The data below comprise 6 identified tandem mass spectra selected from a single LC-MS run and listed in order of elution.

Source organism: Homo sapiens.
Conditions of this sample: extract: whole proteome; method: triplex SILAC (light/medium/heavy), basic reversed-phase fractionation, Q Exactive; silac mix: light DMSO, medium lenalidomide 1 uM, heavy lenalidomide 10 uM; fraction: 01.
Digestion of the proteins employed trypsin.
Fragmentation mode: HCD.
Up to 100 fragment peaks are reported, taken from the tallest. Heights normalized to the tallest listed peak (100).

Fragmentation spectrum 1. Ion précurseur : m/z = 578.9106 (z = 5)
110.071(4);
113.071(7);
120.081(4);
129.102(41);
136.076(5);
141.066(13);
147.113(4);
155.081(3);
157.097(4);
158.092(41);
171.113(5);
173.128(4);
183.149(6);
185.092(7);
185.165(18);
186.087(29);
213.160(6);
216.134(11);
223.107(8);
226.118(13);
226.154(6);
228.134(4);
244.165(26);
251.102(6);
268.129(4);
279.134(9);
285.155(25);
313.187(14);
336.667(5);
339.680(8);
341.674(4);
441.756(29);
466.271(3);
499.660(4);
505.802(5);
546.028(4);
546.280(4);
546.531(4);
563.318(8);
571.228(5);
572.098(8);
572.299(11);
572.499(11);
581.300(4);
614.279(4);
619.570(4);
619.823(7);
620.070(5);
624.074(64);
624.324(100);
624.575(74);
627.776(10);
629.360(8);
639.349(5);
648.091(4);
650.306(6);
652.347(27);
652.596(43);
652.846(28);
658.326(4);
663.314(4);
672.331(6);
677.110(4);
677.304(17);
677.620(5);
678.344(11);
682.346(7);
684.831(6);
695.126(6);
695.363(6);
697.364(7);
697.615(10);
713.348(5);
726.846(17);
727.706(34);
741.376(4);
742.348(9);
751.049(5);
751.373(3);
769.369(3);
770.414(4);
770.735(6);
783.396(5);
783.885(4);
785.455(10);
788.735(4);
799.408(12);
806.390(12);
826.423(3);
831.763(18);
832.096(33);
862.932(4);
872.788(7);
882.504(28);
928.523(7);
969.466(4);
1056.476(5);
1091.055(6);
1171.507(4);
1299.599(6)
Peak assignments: 147.113 y1, 244.165 y2, 629.360 y6, 785.455 y8, 882.504 y9, 441.756 y9++, 505.802 y10++, 563.318 y11++, 1091.055 y20++, 727.706 y20+++, 799.408 y22+++, 831.763 y23+++, 186.087 b2, 285.155 b3, 129.102 y1-H2O, 226.154 y2-H2O, 713.348 y14-NH3++, 268.129 b3-NH3, 158.092 a2, 313.187 internal-PSK, 832.096 y23+++ isotope
Match: NAVLPSKPLQDREAMDDKPGVSGQLPK (0.99)
Calculated mass: 2889.5018 Da
Explained intensity: 32%
Backbone bonds with an ion: 12 of 26

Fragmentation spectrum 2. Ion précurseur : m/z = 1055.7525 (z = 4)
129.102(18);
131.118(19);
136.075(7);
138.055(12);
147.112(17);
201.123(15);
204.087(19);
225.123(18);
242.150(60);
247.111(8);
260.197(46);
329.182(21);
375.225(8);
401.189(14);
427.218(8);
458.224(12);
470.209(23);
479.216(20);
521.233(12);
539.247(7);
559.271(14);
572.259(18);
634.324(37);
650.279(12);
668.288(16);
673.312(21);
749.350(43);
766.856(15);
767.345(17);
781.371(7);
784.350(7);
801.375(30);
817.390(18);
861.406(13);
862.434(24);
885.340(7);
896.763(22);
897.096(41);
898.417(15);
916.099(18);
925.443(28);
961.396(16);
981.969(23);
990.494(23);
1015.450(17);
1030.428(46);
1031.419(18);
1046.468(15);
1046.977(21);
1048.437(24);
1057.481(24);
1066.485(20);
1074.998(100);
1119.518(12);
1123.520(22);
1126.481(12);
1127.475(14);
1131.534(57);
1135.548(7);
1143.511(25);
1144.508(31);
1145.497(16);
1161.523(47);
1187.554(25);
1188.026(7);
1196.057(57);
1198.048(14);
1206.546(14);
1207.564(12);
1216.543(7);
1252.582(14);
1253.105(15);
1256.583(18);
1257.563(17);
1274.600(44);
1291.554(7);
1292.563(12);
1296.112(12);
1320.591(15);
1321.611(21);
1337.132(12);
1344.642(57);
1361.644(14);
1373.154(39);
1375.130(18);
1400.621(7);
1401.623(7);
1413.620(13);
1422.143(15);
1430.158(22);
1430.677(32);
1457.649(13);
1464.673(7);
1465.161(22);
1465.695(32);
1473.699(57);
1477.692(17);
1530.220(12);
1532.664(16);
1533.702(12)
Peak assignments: 147.112 y1, 260.197 y2, 375.225 y3, 634.324 y5, 749.350 y6, 862.434 y7, 990.494 y8, 1119.518 y9, 1206.546 y10, 1320.591 y11, 817.390 y14++, 981.969 y18++, 1046.468 y19++, 1074.998 y20++, 1131.534 y21++, 1196.057 y22++, 1252.582 y23++, 1296.112 y24++, 1344.642 y25++, 896.763 y25+++, 1373.154 y26++, 1430.158 y27++, 1473.699 y28++, 1530.220 y29++, 242.150 b2, 329.182 b3, 458.224 b4, 559.271 b5, 673.312 b6, 801.375 b7, 961.396 b8, 1048.437 b9, 1161.523 b10, 1274.600 b11, 1361.644 b12, 129.102 y1-H2O, 1430.677 y12-H2O, 1066.485 y20-NH3++, 1187.554 y22-NH3++, 1464.673 y28-H2O++, 1465.161 y28-NH3++, 225.123 b2-NH3, 784.350 b7-NH3, 1030.428 b9-H2O, 1031.419 b9-NH3, 1143.511 b10-H2O, 1144.508 b10-NH3, 1256.583 b11-H2O, 1257.563 b11-NH3, 1457.649 b13-H2O, 201.123 internal-SL, 427.218 internal-PSLE, 897.096 y25+++ isotope, 1046.977 y19++ isotope
Match: IQSETNQC[+57.0215]SLISNGPSLELGENGASGKQNSEQIDMQDIK (0.99)
Calculated mass: 4218.9645 Da
Explained intensity: 69%
Backbone bonds with an ion: 31 of 38

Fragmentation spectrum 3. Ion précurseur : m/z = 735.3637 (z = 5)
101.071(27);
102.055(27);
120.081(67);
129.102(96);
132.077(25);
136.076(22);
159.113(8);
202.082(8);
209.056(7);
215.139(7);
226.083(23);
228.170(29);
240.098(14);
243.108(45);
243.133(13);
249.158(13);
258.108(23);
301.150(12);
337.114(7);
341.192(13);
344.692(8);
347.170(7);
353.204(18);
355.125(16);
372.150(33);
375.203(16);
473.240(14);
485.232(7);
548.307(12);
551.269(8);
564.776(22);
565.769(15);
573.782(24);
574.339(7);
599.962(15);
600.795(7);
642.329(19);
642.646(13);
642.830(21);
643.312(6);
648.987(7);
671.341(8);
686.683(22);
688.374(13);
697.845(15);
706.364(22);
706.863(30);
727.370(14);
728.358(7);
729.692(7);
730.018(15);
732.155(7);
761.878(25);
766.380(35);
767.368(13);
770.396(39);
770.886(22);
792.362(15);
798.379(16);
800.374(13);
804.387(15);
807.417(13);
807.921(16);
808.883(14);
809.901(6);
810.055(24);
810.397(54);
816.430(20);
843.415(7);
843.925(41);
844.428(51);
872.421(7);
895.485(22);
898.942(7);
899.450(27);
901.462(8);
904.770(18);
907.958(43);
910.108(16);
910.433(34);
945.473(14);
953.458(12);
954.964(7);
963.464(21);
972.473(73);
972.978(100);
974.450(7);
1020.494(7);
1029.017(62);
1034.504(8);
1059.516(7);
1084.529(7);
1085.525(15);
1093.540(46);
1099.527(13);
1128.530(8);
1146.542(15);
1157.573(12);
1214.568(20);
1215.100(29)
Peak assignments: 341.192 y3, 727.370 y6, 243.133 y6+++, 1099.527 y9, 642.329 y11++, 706.364 y12++, 770.396 y13++, 843.925 y14++, 907.958 y15++, 972.473 y16++, 1029.017 y17++, 1093.540 y18++, 1157.573 y19++, 1214.568 y20++, 810.055 y20+++, 910.108 y23+++, 228.170 b2, 574.339 b5, 688.374 b6, 344.692 b6++, 816.430 b7, 945.473 b8, 473.240 b8++, 1059.516 b9, 1146.542 b10, 573.782 b10++, 808.883 b14++, 129.102 y1-H2O, 953.458 y8-NH3, 697.845 y12-NH3++, 761.878 y13-NH3++, 898.942 y15-H2O++, 899.450 y15-NH3++, 963.464 y16-H2O++, 1020.494 y17-NH3++, 1084.529 y18-H2O++, 671.341 b6-NH3, 1128.530 b10-H2O, 564.776 b10-H2O++, 800.374 b14-NH3++, 202.082 internal-NS, 240.098 internal-QE-H2O, 243.108 internal-QN, 258.108 internal-QE, 301.150 internal-NSV, 347.170 internal-AFQ, 372.150 internal-NQE, 485.232 internal-NQEI, 101.071 Imm-Q, 102.055 Imm-E, 120.081 Imm-F, 642.830 y11++ isotope, 706.863 y12++ isotope, 844.428 y14++ isotope, 972.978 y16++ isotope
Match: VKAFQNQENSVNQEIEQFQQAIEKDKEEHGK (0.99)
Calculated mass: 3671.7816 Da
Explained intensity: 67%
Backbone bonds with an ion: 20 of 30

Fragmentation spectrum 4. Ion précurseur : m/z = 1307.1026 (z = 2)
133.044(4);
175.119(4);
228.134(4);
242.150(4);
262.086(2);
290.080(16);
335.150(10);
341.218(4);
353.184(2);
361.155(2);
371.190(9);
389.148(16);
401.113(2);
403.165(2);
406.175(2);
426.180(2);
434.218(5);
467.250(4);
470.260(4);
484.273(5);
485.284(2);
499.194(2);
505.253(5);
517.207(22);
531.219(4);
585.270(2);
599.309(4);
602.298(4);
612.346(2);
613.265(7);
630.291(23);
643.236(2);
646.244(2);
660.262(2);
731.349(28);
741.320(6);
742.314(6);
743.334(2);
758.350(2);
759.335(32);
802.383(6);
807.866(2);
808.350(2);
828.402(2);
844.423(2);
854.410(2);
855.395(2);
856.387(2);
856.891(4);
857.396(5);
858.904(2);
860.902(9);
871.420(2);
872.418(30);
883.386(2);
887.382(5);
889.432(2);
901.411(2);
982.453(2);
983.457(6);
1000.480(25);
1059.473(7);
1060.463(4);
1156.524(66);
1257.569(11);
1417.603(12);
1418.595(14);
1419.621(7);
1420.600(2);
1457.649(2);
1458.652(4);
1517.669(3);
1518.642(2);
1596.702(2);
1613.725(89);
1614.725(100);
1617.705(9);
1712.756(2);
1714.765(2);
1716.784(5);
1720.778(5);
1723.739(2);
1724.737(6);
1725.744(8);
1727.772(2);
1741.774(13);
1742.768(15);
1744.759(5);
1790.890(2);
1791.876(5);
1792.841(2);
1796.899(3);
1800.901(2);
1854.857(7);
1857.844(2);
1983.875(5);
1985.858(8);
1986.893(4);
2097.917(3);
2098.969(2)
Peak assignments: 175.119 y1, 335.150 y2, 434.218 y3, 505.253 y4, 731.349 y6, 802.383 y7, 1059.473 y9, 1156.524 y10, 1257.569 y11, 1417.603 y12, 1613.725 y14, 1741.774 y15, 1854.857 y16, 290.080 b2, 389.148 b3, 517.207 b4, 630.291 b5, 759.335 b6, 872.418 b7, 1000.480 b8, 1596.702 y14-NH3, 499.194 b4-H2O, 613.265 b5-NH3, 741.320 b6-H2O, 742.314 b6-NH3, 854.410 b7-H2O, 855.395 b7-NH3, 983.457 b8-NH3, 133.044 a1, 262.086 a2, 361.155 a3, 602.298 a5, 844.423 a7, 228.134 internal-VQ, 242.150 internal-QL, 341.218 internal-VQL, 353.184 internal-QLE-H2O, 371.190 internal-QLE, 426.180 internal-PPC[+57.0215]A, 470.260 internal-EVQL, 484.273 internal-QLEL, 1418.595 y12 isotope, 1614.725 y14 isotope, 1742.768 y15 isotope
Match: C[+57.0215]EVQLELQPVC[+57.0215]TPPC[+57.0215]APEAVC[+57.0215]R (0.99)
Calculated mass: 2612.1855 Da
Explained intensity: 78%
Backbone bonds with an ion: 17 of 21

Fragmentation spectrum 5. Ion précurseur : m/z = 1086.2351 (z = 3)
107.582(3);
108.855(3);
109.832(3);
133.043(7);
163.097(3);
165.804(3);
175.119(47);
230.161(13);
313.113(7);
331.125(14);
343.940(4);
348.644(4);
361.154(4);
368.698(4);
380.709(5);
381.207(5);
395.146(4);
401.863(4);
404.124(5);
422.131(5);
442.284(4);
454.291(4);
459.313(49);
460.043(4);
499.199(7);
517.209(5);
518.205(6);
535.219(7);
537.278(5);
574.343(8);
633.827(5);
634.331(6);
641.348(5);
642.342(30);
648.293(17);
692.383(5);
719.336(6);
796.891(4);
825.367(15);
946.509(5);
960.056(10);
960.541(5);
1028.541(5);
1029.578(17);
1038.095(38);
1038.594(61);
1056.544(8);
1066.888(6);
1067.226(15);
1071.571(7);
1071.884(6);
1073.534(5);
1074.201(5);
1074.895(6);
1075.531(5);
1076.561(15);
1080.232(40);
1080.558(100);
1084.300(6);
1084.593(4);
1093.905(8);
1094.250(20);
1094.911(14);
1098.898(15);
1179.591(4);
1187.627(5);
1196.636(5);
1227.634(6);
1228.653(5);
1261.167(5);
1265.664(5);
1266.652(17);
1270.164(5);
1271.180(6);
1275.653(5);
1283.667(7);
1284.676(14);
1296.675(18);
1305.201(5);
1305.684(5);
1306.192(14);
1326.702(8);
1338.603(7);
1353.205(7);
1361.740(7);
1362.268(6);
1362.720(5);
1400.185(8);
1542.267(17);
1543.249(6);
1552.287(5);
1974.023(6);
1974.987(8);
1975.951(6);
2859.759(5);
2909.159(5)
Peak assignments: 175.119 y1, 459.313 y3, 230.161 y3++, 574.343 y4, 380.709 y6++, 1073.534 y9, 537.278 y9++, 1283.667 y11, 642.342 y11++, 960.056 y18++, 1038.095 y19++, 1305.201 y24++, 1361.740 y25++, 422.131 b4, 535.219 b5, 648.293 b6, 719.336 b7, 1338.603 b12, 1974.023 b19, 442.284 y3-NH3, 1265.664 y11-H2O, 1266.652 y11-NH3, 633.827 y11-NH3++, 1029.578 y19-NH3++, 1187.627 y22-NH3++, 1261.167 y23-NH3++, 1296.675 y24-NH3++, 1353.205 y25-NH3++, 404.124 b4-H2O, 517.209 b5-H2O, 1080.232 prec-H2O+++, 1080.558 prec-NH3+++, 361.154 internal-C[+57.0215]SL, 133.043 Imm-C(cam), 634.331 y11-NH3++ isotope, 1038.594 y19++ isotope
Match: SSC[+57.0215]SLIAFNSDRPGVLGIVPLQGQGEDKRR (0.90)
Calculated mass: 3255.6782 Da
Explained intensity: 59%
Backbone bonds with an ion: 12 of 29

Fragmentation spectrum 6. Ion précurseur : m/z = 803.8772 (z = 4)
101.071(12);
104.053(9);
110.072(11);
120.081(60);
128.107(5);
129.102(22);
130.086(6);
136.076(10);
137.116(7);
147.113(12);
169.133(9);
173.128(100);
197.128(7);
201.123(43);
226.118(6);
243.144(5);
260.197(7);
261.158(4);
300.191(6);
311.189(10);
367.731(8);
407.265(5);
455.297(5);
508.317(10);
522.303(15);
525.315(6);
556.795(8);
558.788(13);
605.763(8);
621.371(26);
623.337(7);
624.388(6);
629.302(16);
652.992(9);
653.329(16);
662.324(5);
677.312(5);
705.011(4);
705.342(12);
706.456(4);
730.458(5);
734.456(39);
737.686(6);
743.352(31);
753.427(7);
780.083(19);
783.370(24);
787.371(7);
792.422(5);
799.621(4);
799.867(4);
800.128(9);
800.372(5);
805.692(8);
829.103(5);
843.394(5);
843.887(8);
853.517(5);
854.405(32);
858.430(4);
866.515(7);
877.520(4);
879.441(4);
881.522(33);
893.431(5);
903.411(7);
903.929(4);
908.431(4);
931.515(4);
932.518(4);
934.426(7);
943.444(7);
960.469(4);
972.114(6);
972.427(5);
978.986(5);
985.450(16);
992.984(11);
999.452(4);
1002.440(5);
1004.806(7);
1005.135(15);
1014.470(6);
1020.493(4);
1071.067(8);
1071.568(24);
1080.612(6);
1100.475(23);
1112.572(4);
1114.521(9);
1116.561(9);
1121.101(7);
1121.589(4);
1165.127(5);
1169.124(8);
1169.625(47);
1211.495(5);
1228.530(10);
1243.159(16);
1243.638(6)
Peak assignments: 147.113 y1, 260.197 y2, 407.265 y3, 508.317 y4, 623.337 y5, 783.370 y6, 854.405 y7, 985.450 y8, 1100.475 y9, 1228.530 y10, 1002.440 y17++, 1004.806 y25+++, 201.123 b2, 300.191 b3, 931.515 b8, 943.444 b16++, 629.302 b16+++, 992.984 b17++, 662.324 b17+++, 705.011 b18+++, 1114.521 b19++, 743.352 b19+++, 129.102 y1-H2O, 130.086 y1-NH3, 1211.495 y10-NH3, 605.763 y10-H2O++, 173.128 a2, 799.621 prec-NH3++++, 243.144 internal-NK, 261.158 internal-LF, 455.297 internal-VNKL, 101.071 Imm-Q, 104.053 Imm-M, 110.072 Imm-H, 120.081 Imm-F, 799.867 prec-NH3++++ isotope, 932.518 b8 isotope, 1005.135 y25+++ isotope
Match: TVVNKLFEFMHETHDGVQDMAC[+57.0215]DTFIK (0.99)
Calculated mass: 3211.4777 Da
Explained intensity: 50%
Backbone bonds with an ion: 15 of 26